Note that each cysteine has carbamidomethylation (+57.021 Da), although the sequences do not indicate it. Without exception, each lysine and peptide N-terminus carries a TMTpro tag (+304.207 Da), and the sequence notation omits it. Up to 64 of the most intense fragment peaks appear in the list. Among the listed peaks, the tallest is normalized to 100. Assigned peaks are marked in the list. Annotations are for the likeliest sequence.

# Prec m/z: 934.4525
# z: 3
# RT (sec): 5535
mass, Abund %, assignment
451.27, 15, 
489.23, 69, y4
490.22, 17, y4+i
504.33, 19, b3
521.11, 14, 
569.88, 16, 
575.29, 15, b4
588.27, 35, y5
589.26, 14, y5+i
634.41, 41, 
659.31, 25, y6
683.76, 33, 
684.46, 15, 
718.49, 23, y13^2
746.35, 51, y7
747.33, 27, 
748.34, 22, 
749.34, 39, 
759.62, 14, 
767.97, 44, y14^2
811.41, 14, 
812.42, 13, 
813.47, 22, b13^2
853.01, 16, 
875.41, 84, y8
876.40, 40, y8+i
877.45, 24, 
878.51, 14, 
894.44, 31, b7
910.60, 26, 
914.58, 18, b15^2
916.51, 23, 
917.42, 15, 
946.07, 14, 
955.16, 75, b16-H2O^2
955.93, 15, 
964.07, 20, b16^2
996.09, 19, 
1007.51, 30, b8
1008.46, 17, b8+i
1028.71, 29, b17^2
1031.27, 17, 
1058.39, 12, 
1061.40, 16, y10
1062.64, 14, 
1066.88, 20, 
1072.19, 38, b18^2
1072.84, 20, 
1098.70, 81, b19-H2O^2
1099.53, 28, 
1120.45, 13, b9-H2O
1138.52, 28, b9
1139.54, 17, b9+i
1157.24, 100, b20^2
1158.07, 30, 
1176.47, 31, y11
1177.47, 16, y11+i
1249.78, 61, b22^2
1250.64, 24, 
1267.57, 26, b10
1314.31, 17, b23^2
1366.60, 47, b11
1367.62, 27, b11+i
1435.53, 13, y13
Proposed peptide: AGAAN[Deamidated]GFLMEVCVDSVESAVNAER, probability 0.95
PTMs: deamidation on N5
Molecular formula: C111[13C]7H190N30[15N]2O42S2
Calculated mass: 2800.3332 Da
Bond coverage: 17 of 23
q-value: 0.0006
From protein: Copper homeostasis protein cutC homolog (CUTC, Q9NTM9)
Position in protein: 20-43
Stretches of unproven order: A1-A3, N5-F7, C12-V13, N21-A22

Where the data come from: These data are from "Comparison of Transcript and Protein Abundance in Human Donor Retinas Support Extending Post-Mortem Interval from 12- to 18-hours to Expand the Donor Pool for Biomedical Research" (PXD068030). Sample source (organism): Homo sapiens. Conditions of this sample: material: retina (macular punch inferior to fovea); mixed in multiplex: post-mortem interval 12 h and 18 h, 7 donors; fraction: high pH fraction 21% acetonitrile. The protease here was trypsin. Fragmentation by CID; spectra measured on Orbitrap Eclipse. Expect fragment mass errors of up to 0.5 m/z.